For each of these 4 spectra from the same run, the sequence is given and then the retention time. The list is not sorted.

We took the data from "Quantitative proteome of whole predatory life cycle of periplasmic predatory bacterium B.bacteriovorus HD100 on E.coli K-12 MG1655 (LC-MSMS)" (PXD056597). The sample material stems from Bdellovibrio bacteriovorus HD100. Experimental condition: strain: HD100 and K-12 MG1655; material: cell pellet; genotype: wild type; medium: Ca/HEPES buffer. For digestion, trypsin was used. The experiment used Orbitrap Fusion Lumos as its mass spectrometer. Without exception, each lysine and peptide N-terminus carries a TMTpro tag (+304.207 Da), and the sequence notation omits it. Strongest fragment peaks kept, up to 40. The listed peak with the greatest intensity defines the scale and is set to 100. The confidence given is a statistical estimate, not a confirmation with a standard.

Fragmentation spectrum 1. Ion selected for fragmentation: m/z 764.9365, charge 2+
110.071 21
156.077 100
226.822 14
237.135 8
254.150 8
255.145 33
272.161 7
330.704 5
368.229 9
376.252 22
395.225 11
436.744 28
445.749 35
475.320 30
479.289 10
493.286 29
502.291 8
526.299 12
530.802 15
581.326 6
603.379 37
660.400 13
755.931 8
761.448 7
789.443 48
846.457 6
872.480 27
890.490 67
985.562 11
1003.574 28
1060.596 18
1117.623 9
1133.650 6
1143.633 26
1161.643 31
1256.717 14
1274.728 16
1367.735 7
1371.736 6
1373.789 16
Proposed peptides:
1) AVQGETIGTLVH | firm, 99%
Assignments:
- 110.071: Imm-H
- 156.077: y1
- 237.135: y2-H2O
- 254.150: int. TIG-H2O
- 255.145: y2
- 272.161: int. TIG
- 368.229: y3
- 376.252: b1
- 475.320: b2
- 526.299: y5
- 603.379: b3
- 660.400: b4
- 755.931: precursor-H2O²⁺
- 761.448: a5
- 789.443: b5
- 872.480: b6-H2O
- 890.490: b6
- 985.562: b7-H2O
- 1003.574: b7
- 1060.596: b8
- 1133.650: a9
- 1143.633: b9-H2O
- 1161.643: b9
- 1256.717: b10-H2O
- 1274.728: b10
- 1373.789: b11
RT: 61.1 min

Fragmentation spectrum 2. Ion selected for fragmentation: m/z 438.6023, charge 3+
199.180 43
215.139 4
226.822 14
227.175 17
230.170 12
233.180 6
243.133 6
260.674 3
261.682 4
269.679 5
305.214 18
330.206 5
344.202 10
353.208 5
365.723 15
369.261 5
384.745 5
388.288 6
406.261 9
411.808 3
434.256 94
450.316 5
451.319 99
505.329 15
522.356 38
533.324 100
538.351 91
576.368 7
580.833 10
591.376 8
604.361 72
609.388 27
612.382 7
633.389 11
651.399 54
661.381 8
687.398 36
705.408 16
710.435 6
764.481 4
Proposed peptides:
1) EVATASK | firm, 99%
Assignments:
- 260.674: y2-H2O²⁺
- 269.679: y2²⁺
- 305.214: tag ion
- 406.261: a1
- 434.256: b1
- 451.319: y1
- 505.329: a2
- 533.324: b2
- 538.351: y2
- 576.368: a3
- 591.376: y3-H2O
- 604.361: b3
- 609.388: y3
- 687.398: b4-H2O
- 705.408: b4
- 710.435: y4
RT: 39.6 min

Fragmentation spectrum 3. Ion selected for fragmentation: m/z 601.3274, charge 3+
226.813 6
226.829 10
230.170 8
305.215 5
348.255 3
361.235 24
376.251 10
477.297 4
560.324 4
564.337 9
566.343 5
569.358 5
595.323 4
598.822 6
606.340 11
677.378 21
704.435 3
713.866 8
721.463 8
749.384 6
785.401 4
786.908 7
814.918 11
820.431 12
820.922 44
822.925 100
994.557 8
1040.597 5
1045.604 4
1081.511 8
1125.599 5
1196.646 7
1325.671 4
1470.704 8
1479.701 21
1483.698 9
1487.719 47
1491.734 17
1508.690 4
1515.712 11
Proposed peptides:
1) ATEAMSADNKR | firm, 99%
Assignments:
- 305.215: tag ion
- 348.255: a1
- 361.235: y3²⁺
- 376.251: b1
- 477.297: b2
- 595.323: precursor-H2O³⁺
- 598.822: y8²⁺
- 606.340: b3
- 677.378: b4
- 704.435: y3-NH3
- 713.866: y10²⁺
- 721.463: y3
- 994.557: y6
- 1081.511: b8
- 1125.599: y7
- 1196.646: y8
- 1325.671: y9
RT: 37.9 min

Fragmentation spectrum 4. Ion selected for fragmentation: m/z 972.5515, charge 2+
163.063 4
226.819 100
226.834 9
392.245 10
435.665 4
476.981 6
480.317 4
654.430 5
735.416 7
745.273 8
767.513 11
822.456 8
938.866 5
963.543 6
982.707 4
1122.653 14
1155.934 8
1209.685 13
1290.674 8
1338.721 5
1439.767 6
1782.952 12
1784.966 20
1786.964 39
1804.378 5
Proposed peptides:
1) SLTESPEEIPVALVR | firm, 99%
Assignments:
- 392.245: b1
- 480.317: int. PVALV
- 654.430: y6
- 735.416: b4
- 767.513: y7
- 822.456: b5
- 963.543: precursor-H2O²⁺
- 1122.653: y10
- 1209.685: y11
- 1290.674: b9
- 1338.721: y12
- 1439.767: y13
RT: 79.2 min